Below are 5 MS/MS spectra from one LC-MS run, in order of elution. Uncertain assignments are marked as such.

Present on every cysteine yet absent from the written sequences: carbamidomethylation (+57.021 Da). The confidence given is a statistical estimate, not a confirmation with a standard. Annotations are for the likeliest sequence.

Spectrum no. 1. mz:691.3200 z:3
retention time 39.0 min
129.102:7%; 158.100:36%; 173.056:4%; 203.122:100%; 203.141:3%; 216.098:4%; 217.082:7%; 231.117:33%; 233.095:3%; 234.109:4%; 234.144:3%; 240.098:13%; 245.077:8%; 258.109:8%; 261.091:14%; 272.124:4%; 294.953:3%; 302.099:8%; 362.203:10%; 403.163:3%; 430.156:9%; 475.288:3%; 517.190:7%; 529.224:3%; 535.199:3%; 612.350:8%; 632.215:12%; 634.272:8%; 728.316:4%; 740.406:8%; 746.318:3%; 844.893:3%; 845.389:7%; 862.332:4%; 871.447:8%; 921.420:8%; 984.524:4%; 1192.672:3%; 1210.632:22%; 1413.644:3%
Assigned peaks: 234.144 [y2]; 362.203 [y4]; 475.288 [y5]; 612.350 [y6]; 740.406 [y7]; 871.447 [y8]; 984.524 [y9]; 1210.632 [y11]; 921.420 [y17^2]; 231.117 [b2]; 403.163 [b4]; 862.332 [b8]; 129.102 [y1-18]; 203.122 [a2]; 173.056 [GD internal]; 216.098 [QS internal]; 217.082 [DE-28 internal]; 240.098 [EQ-18 internal]; 245.077 [DE internal]; 258.109 [EQ internal]; 272.124 [VGD internal]; 302.099 [GDE internal]; 430.156 [GDEQ internal]
Putative peptide: MVGDEQSDPELMQHLGASK, probability 99%
Intensity explained: 71%
From protein: GTP cyclohydrolase 1 feedback regulatory protein (GCHFR, P30047)

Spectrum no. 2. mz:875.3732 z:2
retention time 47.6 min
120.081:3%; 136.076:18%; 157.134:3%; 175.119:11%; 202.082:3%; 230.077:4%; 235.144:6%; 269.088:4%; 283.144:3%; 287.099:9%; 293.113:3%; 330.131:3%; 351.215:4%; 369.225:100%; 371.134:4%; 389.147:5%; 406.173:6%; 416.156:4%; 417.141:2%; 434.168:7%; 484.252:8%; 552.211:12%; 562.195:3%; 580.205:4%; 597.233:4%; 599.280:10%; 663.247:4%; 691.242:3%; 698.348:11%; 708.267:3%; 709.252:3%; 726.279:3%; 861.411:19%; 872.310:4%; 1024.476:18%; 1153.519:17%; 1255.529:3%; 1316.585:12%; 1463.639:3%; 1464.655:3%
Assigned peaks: 175.119 [y1]; 369.225 [y3]; 484.252 [y4]; 599.280 [y5]; 698.348 [y6]; 861.411 [y7]; 1024.476 [y8]; 1153.519 [y9]; 1316.585 [y10]; 1463.639 [y11]; 287.099 [b3]; 434.168 [b4]; 597.233 [b5]; 726.279 [b6]; 351.215 [y3-18]; 269.088 [b3-18]; 416.156 [b4-18]; 417.141 [b4-17]; 580.205 [b5-17]; 708.267 [b6-18]; 709.252 [b6-17]; 872.310 [b7-17]; 406.173 [a4]; 202.082 [N[Deamidated]N-28 internal]; 230.077 [N[Deamidated]N internal]; 293.113 [YE internal]; 330.131 [VDD internal]; 120.081 [Imm-F]; 136.076 [Imm-Y]
Putative peptide: GN[Deamidated]NFYEYYVDDPPR, probability 80% or GNN[Deamidated]FYEYYVDDPPR, probability 15%
From protein: GTP cyclohydrolase 1 feedback regulatory protein (GCHFR, P30047)

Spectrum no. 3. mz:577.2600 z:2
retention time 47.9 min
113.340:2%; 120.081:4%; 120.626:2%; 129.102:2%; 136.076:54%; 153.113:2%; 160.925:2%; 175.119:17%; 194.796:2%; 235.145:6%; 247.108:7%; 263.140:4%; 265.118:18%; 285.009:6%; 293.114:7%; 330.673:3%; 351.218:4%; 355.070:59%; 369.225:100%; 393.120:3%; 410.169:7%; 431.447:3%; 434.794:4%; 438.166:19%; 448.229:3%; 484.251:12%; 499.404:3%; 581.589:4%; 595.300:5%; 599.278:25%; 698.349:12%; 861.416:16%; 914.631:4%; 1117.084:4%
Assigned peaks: 175.119 [y1]; 369.225 [y3]; 484.251 [y4]; 599.278 [y5]; 698.349 [y6]; 861.416 [y7]; 293.114 [b2]; 351.218 [y3-18]; 438.166 [b3-18]; 265.118 [a2]; 235.145 [YV-28 internal]; 263.140 [YV internal]; 136.076 [Imm-Y]
Putative peptide: EYYVDDPPR, probability 99%
Intensity explained: 69%
From protein: GTP cyclohydrolase 1 feedback regulatory protein (GCHFR, P30047)

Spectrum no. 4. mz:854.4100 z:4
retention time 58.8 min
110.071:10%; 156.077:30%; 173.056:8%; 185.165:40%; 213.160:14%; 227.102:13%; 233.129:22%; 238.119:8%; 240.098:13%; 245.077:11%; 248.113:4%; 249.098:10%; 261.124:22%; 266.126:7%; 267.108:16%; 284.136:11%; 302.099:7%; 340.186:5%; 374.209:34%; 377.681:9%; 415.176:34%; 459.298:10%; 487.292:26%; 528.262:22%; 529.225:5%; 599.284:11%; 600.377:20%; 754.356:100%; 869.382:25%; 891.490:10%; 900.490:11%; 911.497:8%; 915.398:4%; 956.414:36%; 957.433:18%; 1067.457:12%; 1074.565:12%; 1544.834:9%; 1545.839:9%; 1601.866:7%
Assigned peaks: 156.077 [y1]; 284.136 [y2]; 415.176 [y3]; 528.262 [y4]; 754.356 [y6]; 377.681 [y6^2]; 869.382 [y7]; 956.414 [y8]; 261.124 [b2]; 374.209 [b3]; 487.292 [b4]; 600.377 [b5]; 1601.866 [b14]; 900.490 [b16^2]; 266.126 [y2-18]; 267.108 [y2-17]; 1067.457 [y9-17]; 891.490 [b16-18^2]; 233.129 [a2]; 459.298 [a4]; 173.056 [GD internal]; 227.102 [PE internal]; 245.077 [DE internal]; 302.099 [GDE internal]; 340.186 [PEL internal]; 599.284 [PELMQ internal]; 110.071 [Imm-H]
Putative peptide: PYLLISTQIRMEVGPTMVGDEQSDPELMQH, probability 90%
Intensity explained: 77%
From protein: GTP cyclohydrolase 1 feedback regulatory protein (GCHFR, P30047)

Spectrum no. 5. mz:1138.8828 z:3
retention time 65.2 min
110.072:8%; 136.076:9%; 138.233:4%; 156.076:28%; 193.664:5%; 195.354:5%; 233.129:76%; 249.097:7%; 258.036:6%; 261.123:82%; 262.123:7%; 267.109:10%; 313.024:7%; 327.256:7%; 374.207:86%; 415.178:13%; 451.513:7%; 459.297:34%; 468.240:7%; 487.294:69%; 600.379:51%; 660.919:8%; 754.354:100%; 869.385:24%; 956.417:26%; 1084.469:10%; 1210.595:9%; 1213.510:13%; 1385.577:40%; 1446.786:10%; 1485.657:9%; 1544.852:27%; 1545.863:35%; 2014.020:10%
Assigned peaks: 156.076 [y1]; 415.178 [y3]; 754.354 [y6]; 869.385 [y7]; 956.417 [y8]; 1084.469 [y9]; 1213.510 [y10]; 1385.577 [y12]; 261.123 [b2]; 374.207 [b3]; 487.294 [b4]; 600.379 [b5]; 1544.852 [b13]; 267.109 [y2-17]; 233.129 [a2]; 459.297 [a4]; 110.072 [Imm-H]; 136.076 [Imm-Y]; 1545.863 [b13 iso1]
Putative peptide: PYLLISTQIRMEVGPTMVGDEQSDPELMQH, probability 90%
Intensity explained: 87%
From protein: GTP cyclohydrolase 1 feedback regulatory protein (GCHFR, P30047)

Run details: Taxon: Homo sapiens. The fragmentation method was HCD.